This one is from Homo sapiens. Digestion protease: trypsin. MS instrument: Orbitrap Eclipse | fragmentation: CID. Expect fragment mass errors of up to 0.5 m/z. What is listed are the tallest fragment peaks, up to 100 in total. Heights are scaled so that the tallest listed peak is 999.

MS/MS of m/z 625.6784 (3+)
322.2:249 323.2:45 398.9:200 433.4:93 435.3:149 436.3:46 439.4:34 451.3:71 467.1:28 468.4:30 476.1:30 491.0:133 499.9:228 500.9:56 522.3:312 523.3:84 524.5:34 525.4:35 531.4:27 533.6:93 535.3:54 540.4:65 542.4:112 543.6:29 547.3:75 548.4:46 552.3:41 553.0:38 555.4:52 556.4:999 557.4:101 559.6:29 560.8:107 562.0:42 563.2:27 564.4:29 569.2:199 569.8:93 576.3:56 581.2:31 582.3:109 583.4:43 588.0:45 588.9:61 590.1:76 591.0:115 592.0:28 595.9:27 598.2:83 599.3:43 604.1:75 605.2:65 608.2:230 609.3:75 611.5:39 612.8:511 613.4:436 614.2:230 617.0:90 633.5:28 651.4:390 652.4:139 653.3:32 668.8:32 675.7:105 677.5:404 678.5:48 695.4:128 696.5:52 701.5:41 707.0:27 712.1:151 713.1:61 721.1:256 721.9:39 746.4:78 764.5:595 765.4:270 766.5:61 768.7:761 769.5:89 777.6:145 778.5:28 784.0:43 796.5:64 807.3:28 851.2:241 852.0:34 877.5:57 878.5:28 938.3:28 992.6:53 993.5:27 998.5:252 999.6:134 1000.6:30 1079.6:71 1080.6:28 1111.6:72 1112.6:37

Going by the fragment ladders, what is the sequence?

With m/z 625.6784 and charge 3+, the precursor has a neutral mass of 1874.013 Da.

Beginning at water plus a proton (19.018), read the y ions from the C-terminus:
y2 322.2: +303.2 = possibly F + R, or M(+15.99) + R
y3 435.3: +113.1 = L/I
y4 522.3: +87.0 = S
y5 651.4: +129.1 = E
y6 764.5: +113.1 = L/I
y7 877.5: +113.0 = L/I
y8 992.6: +115.1 = D
y9 1079.6: +87.0 = S
Subtracting the last y ion from MH+: 795.4 = an unassigned stretch

b series, read from the N-terminus, starting from a proton (1.007):
b1 468.4: +467.4 = Y with the terminal +304.21
b2 582.3: +113.9 = N
b3 695.4: +113.1 = L/I
b4 796.5: +101.1 = T
b6 998.5: +202.0 = possibly A + M, or D + S, or T + T
b7 1111.6: +113.1 = L/I

So far the sequence reads (tmtpro)-YNLTSDLLESL<gap 303.2>, with masses in place of the unread parts. L stands for leucine or isoleucine, which have the same mass.

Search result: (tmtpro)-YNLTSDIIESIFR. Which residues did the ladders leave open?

303.2 Da is FR, whose residues add up to 303.170.
Peptide mass: 1874.011 Da (calculated).

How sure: 99%
Assignments: 322.2 is y2, 435.3 is y3, 522.3 is y4, 651.4 is y5, 764.5 is y6, 877.5 is y7, 992.6 is y8, 1079.6 is y9, 591.0 is y10++, 468.4 is b1, 582.3 is b2, 695.4 is b3, 796.5 is b4, 398.9 is b4++, 998.5 is b6, 499.9 is b6++, 1111.6 is b7, 556.4 is b7++, 612.8 is b8++, 677.5 is b9++, 721.1 is b10++, 777.6 is b11++, 851.2 is b12++, 491.0 is b6-H2O++, 712.1 is b10-H2O++, 768.7 is b11-H2O++, 436.3 is y3 M+1, 523.3 is y4 M+1, 583.4 is b2 M+1, 652.4 is y5 M+1, 696.5 is b3 M+1, 765.4 is y6 M+1, 878.5 is y7 M+1, 993.5 is y8 M+1, 999.6 is b6 M+1, 1080.6 is y9 M+1, 1112.6 is b7 M+1